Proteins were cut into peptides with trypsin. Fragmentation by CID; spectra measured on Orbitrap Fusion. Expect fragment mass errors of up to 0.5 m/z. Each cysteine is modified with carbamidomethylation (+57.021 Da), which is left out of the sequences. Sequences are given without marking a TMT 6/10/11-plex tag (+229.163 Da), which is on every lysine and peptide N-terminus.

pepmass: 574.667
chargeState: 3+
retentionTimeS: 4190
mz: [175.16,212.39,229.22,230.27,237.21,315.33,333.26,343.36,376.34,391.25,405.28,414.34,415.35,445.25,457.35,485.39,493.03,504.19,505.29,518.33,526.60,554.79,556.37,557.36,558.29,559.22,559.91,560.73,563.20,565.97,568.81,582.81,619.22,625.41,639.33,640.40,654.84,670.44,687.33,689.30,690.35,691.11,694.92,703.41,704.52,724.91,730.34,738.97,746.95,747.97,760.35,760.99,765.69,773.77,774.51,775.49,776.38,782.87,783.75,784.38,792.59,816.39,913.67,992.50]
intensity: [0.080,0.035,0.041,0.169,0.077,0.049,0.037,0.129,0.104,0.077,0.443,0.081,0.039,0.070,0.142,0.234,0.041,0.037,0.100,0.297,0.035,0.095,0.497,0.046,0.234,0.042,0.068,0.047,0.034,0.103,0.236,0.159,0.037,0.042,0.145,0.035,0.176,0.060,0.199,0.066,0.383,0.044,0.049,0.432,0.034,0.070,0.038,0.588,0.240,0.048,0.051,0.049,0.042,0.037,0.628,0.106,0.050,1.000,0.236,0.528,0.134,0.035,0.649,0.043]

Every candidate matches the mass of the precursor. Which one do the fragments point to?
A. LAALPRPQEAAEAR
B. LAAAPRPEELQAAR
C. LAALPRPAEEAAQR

Choose B, LAAAPRPEELQAAR.

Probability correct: 99%
Labelled peaks: 175.16: y1, 229.22: y2-NH3, 315.33: a1, 343.36: b1, 405.28: b6^2+, 414.34: b2, 445.25: y4, 457.35: y8^2+ or a3, 485.39: b3, 518.33: b8^2+, 556.37: b4, 557.36: b4 isotope, 558.29: y5, 559.22: y5 isotope, 568.81: parent-H2O^3+, 582.81: b9^2+, 639.33: b10^2+, 654.84: y12^2+, 670.44: y6-NH3, 687.33: y6, 690.35: y13^2+, 703.41: b11^2+, 738.97: b12^2+, 774.51: b13^2+, 792.59: b6-NH3, 816.39: y7, 913.67: y8